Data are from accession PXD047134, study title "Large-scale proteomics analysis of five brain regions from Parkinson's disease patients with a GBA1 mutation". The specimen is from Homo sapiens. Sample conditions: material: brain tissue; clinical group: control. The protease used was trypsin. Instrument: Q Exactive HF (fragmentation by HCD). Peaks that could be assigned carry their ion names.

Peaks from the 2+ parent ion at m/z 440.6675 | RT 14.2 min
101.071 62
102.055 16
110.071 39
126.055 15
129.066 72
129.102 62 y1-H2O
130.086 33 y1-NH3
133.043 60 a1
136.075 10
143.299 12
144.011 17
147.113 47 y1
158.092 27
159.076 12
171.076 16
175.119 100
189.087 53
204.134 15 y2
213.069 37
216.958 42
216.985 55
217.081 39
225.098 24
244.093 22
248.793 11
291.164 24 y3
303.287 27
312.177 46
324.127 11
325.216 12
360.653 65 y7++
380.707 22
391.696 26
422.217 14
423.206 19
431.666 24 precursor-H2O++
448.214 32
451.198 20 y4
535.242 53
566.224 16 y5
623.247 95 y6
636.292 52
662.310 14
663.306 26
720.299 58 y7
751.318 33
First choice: C(cam)PGDC(cam)SGK (0.99)
Elemental formula: C32H53N11O14S2
Monoisotopic mass: 879.3215 Da
Precursor error: -1.2 ppm
Protein's organism: Homo sapiens
Stretches of unproven order: none